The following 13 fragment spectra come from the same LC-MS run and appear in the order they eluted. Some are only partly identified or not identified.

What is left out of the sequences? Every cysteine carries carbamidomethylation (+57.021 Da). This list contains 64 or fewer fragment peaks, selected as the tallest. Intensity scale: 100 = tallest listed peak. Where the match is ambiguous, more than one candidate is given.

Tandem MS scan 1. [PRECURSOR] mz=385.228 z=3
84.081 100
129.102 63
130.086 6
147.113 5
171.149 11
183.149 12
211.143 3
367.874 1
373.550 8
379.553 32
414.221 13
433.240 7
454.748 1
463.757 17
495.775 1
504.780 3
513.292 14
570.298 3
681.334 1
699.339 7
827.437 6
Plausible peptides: {"KVVKEHTGQK": 0.99}
Monoisotopic mass: 1152.6615 Da
Share of listed intensity explained: 89%
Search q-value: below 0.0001
Precursor neutral mass: 1152.662 Da
Interpreted peaks: imm(K-NH3) = 84.081, y1-H2O = 129.102, p-NH3+++ = 379.553, y8++ = 463.757, y9++ = 513.292, y7++ = 414.221, y6 = 699.339, y4 = 433.240, y7 = 827.437, y1-NH3 = 130.086, y1 = 147.113, b2-NH3 = 211.143, y5 = 570.298, y9-NH3++ = 504.780, b9-NH3++ = 495.775, y8-H2O++ = 454.748, y6-H2O = 681.334

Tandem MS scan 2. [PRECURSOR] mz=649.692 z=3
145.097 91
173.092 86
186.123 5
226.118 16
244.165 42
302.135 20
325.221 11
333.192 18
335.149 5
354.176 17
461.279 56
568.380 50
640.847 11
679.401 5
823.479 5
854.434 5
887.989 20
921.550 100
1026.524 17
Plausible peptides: {"TAEAGKPAQATPQQPVKPK": 0.90}
Monoisotopic mass: 1946.0585 Da
Share of listed intensity explained: 93%
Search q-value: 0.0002
Precursor neutral mass: 1946.054 Da
Interpreted peaks: y8 = 921.550, a2 = 145.097, b2 = 173.092, y8++ = 461.279, y5 = 568.380, y2 = 244.165, y17++ = 887.989, b3 = 302.135, int. PQQ = 354.176, b11 = 1026.524, int. PQ = 226.118, int. PVK = 325.221, b9 = 854.434, int. GK = 186.123, y16++ = 823.479

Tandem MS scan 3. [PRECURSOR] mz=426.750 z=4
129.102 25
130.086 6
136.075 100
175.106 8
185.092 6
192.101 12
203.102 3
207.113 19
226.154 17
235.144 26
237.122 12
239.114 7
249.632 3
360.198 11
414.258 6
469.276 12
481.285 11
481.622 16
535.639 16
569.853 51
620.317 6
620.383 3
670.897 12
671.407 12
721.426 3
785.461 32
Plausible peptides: {"VYTTTPKKPNSALRK": 0.90}
Monoisotopic mass: 1702.9730 Da
Share of listed intensity explained: 77%
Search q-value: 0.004
Precursor neutral mass: 1702.971 Da
Interpreted peaks: imm(Y) = 136.075, y10++ = 569.853, y7 = 785.461, a2 = 235.144, y1-H2O = 129.102, int. PK = 226.154, y14+++ = 535.639, y13+++ M+1 = 481.622, y12++ = 670.897, y13+++ = 481.285, int. TT-CO = 175.106, y1-NH3 = 130.086, int. TT-H2O = 185.092, y11++ = 620.383, y13++ = 721.426, int. TT = 203.102

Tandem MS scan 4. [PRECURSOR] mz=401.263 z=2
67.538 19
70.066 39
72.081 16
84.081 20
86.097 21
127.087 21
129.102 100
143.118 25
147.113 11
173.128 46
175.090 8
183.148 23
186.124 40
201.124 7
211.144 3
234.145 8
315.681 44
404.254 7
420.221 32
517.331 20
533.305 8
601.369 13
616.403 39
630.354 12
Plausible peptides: {"GKVLGLSK": 0.50, "GKVIGLSK": 0.50}
Precursor neutral mass: 800.511 Da
Interpreted peaks under the best match: y1-H2O = 129.102, b2 = 186.124, y6 = 616.403, imm(L/I) = 86.097, y5 = 517.331, imm(K-NH3) = 84.081, imm(V) = 72.081, y1 = 147.113, y2 = 234.145, y4 = 404.254

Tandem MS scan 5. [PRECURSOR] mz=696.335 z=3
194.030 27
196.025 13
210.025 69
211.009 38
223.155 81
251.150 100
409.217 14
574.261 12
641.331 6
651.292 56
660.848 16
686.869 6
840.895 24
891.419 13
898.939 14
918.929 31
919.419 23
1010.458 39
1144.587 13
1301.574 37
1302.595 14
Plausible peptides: {"HLSISFTPGHGESNVDYAR": 0.90}
Monoisotopic mass: 2085.9868 Da
Share of listed intensity explained: 57%
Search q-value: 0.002
Precursor neutral mass: 2085.983 Da
Interpreted peaks: b2 = 251.150, a2 = 223.155, y12++ = 651.292, y9 = 1010.458, y12 = 1301.574, y17++ = 918.929, y3 = 409.217, y10++ = 574.261

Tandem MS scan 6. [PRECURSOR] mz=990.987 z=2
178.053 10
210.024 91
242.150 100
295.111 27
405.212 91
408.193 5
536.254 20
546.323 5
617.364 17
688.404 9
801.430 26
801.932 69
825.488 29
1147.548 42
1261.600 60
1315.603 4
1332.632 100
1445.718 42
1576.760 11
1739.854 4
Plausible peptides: {"LQYMIANGDDTAAANTLAK": 0.99}
Monoisotopic mass: 1979.9622 Da
Share of listed intensity explained: 70%
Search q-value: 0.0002
Precursor neutral mass: 1979.959 Da
Interpreted peaks: b2 = 242.150, y14 = 1332.632, b3 = 405.212, y13 = 1261.600, y12 = 1147.548, y15 = 1445.718, int. YM = 295.111, b4 = 536.254, y6 = 617.364, y16 = 1576.760, y7 = 688.404, int. YMI = 408.193, y5 = 546.323, y14-NH3 = 1315.603

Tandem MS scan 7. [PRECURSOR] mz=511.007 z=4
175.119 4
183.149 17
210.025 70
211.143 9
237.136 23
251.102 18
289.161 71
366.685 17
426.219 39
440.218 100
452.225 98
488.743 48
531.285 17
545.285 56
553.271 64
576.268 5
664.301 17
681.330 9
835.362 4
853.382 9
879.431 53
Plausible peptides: {"VHMAHVGFPLVGDQTYGGR": 0.99}
Monoisotopic mass: 2040.0000 Da
Share of listed intensity explained: 81%
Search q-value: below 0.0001
Precursor neutral mass: 2039.999 Da
Interpreted peaks: b8++ = 440.218, y4 = 452.225, y3 = 289.161, y5 = 553.271, b10++ = 545.285, b8 = 879.431, b9++ = 488.743, b2 = 237.136, y6-NH3 = 664.301, b7++ = 366.685, int. PL-CO = 183.149, y6 = 681.330, y8 = 853.382, int. PL = 211.143, b5 = 576.268, y1 = 175.119, y8-H2O = 835.362

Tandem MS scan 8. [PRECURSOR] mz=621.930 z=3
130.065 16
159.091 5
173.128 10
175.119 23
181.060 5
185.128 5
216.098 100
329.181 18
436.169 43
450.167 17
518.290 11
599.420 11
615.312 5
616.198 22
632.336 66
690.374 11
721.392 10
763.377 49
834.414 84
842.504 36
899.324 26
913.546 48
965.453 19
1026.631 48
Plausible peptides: {"SCAHCPWMAMNTLER": 0.99}
Monoisotopic mass: 1862.7685 Da
Share of listed intensity explained: 65%
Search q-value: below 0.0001
Precursor neutral mass: 1862.768 Da
Interpreted peaks: int. NT = 216.098, y7 = 834.414, y5 = 632.336, y6 = 763.377, b7 = 899.324, y1 = 175.119, b5 = 616.198, y8 = 965.453, int. NTL = 329.181, b7++ = 450.167, y4 = 518.290, imm(W) = 159.091, y5-NH3 = 615.312

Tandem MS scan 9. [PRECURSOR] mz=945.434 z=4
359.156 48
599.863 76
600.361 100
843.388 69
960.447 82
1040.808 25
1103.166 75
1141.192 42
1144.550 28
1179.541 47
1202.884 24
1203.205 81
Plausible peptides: {"TAADLGMTNSHFMNPTGLPHPEHYSSAHDMATLAR": 0.60}
Precursor neutral mass: 3777.707 Da
Interpreted peaks: y17++ = 960.447, y30+++ = 1103.166, y15++ = 843.388, b4 = 359.156, y21++ = 1144.550, y33+++ = 1202.884

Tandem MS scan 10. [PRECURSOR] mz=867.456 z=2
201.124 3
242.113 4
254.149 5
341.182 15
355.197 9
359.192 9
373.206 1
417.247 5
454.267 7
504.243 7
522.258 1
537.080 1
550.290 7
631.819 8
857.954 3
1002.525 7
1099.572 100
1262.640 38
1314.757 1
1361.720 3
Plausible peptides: {"ISATVYPGGSGIVDIER": 0.90}
Monoisotopic mass: 1732.8996 Da
Share of listed intensity explained: 86%
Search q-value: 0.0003
Precursor neutral mass: 1732.897 Da
Interpreted peaks: y11 = 1099.572, y12 = 1262.640, b4-H2O = 355.197, int. SATV = 359.192, y12++ = 631.819, y10 = 1002.525, b5-H2O = 454.267, y11++ = 550.290, b3-H2O = 254.149, y3 = 417.247, y13 = 1361.720, b2 = 201.124, b4 = 373.206

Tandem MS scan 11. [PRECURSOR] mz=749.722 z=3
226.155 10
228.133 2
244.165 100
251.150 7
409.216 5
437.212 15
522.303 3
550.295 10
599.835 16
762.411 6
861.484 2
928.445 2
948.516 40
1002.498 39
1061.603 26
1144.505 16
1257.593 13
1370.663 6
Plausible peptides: {"DALRELDDSEILNKYIDPK": 0.90}
Monoisotopic mass: 2246.1430 Da
Share of listed intensity explained: 59%
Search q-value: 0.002
Precursor neutral mass: 2246.144 Da
Interpreted peaks: y2 = 244.165, b17++ = 1002.498, b10 = 1144.505, b11 = 1257.593, y2-H2O = 226.155, b12 = 1370.663, y4-NH3++ = 228.133, b8 = 928.445

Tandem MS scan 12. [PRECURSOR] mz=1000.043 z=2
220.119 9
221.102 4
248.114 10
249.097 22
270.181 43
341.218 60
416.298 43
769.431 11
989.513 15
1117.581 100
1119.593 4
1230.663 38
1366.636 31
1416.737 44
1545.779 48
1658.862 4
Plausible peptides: {"GVLAIEWLGACQGLDLRK": 0.90}
Monoisotopic mass: 1998.0721 Da
Share of listed intensity explained: 83%
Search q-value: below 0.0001
Precursor neutral mass: 1998.071 Da
Interpreted peaks: y10 = 1117.581, b4 = 341.218, y13 = 1545.779, y12 = 1416.737, b3 = 270.181, y3 = 416.298, y11 = 1230.663, y8 = 989.513, b7 = 769.431, y14 = 1658.862

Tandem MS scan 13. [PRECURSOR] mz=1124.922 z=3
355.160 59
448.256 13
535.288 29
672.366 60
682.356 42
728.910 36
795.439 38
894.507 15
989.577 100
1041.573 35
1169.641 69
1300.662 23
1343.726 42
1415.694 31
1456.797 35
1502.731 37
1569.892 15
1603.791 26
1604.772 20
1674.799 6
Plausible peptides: {"LATISGHPLVPAADLIEATSDMGAFVLFSGMLK": 0.99}
Monoisotopic mass: 3371.7509 Da
Share of listed intensity explained: 96%
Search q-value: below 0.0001
Precursor neutral mass: 3371.744 Da
Interpreted peaks: b10 = 989.577, y11 = 1169.641, b14++ = 672.366, int. PAAD = 355.160, y6 = 682.356, b14 = 1343.726, y7 = 795.439, y14 = 1502.731, b15++ = 728.910, b15 = 1456.797, y9 = 1041.573, y13 = 1415.694, y5 = 535.288, y15 = 1603.791, y12 = 1300.662, b16 = 1569.892, y8 = 894.507, y4 = 448.256

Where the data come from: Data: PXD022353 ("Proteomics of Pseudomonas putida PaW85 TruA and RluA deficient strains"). Organism: Pseudomonas putida KT2440. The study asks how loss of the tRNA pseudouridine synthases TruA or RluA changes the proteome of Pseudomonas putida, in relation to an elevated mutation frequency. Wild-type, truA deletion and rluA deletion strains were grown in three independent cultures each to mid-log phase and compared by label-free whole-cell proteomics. Recorded for this sample: strain: PaW85 (KT2440 isogenic); material: whole cells; genotype: truA deletion; medium: M9 glucose + casamino acids; time: mid-log phase. Enzymatic digestion was performed using trypsin. Spectra from LTQ Orbitrap XL.